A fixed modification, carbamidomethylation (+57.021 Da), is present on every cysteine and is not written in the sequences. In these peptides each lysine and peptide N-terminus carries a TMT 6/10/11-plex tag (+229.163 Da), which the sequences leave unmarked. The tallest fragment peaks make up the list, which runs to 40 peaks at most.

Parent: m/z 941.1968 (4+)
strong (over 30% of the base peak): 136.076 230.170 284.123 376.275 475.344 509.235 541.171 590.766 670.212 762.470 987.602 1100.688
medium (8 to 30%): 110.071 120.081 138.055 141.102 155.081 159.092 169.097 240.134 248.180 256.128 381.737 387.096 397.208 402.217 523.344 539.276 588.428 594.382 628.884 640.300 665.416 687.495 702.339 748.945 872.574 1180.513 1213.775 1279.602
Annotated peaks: [(376.275, "y1"), (762.470, "y5"), (230.170, "intact tag"), (509.235, "b6^2"), (136.076, "immonium Y"), (590.766, "b7^2"), (523.344, "y2"), (402.217, "b2"), (169.097, "internal PA"), (120.081, "immonium F"), (594.382, "y3"), (381.737, "y5^2"), (665.416, "y4"), (159.092, "immonium W"), (141.102, "internal PA-CO"), (110.071, "immonium H"), (1279.602, "b8"), (640.300, "b8^2"), (539.276, "b3"), (702.339, "b4"), (1180.513, "b7"), (240.134, "internal PAA")]
Possible peptides:
#1 GN(deam)HYWEYVFQQQPSQEDCEGSSLPAAFK - very likely, 90%
Modifications: deamidation on N2
Monoisotopic mass: 3760.7510 Da
Precursor error: +1.9 ppm
Intensity explained: 54%
Bond coverage: 11 of 27
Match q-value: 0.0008
Measured neutral mass: 3760.758 Da

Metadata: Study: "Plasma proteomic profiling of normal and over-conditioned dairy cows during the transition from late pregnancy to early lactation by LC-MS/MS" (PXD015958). The biological source of the sample is Bos taurus. Conditions of this sample: strain: Holstein; material: blood plasma. Proteolysis was carried out with trypsin. These spectra were measured on Q Exactive Plus.